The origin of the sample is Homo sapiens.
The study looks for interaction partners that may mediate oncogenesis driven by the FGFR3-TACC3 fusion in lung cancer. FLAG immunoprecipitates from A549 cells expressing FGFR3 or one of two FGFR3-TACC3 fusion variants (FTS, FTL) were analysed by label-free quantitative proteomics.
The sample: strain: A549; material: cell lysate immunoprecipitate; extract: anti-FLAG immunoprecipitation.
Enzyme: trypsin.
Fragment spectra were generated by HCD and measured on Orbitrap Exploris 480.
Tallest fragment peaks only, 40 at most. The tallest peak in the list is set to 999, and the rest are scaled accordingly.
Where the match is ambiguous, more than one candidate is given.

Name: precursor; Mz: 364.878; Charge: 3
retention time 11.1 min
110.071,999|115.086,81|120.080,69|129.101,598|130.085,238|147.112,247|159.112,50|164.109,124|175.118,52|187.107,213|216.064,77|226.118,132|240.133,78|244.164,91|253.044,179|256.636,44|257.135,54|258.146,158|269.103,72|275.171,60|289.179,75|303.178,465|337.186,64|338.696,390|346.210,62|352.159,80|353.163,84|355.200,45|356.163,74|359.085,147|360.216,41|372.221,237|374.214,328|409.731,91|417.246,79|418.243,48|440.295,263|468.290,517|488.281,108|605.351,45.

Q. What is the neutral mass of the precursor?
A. 1091.612 Da = 3 × (m/z − 1.00728).

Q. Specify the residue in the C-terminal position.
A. Lysine (K)

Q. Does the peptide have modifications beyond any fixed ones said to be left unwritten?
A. Modifications to report: none.

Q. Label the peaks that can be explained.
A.
Imm-H 110.07
y1-H2O 129.10
y1-NH3 130.09
y1 147.11
y2-NH3 258.15
y2 275.17
b5++ 303.18
b6++ 338.70
y3 346.21
b7++ 374.21
b8++ 409.73
y4 417.25
y8++ 418.24
a4 440.30
b4 468.29
y5 488.28
b5 605.35

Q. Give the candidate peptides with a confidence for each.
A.
  RTPLHAAAQK (99%)

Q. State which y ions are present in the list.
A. y1, y2, y3, y4, y5 and y8.

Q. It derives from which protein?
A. Histone-lysine N-methyltransferase EHMT2 (EHMT2, Q96KQ7), residues 686 to 695.

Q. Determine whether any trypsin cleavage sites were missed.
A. 1: after R1.

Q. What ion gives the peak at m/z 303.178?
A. The ion b5++ accounts for m/z 303.178: the first 5 residues (RTPLH), charge 2+.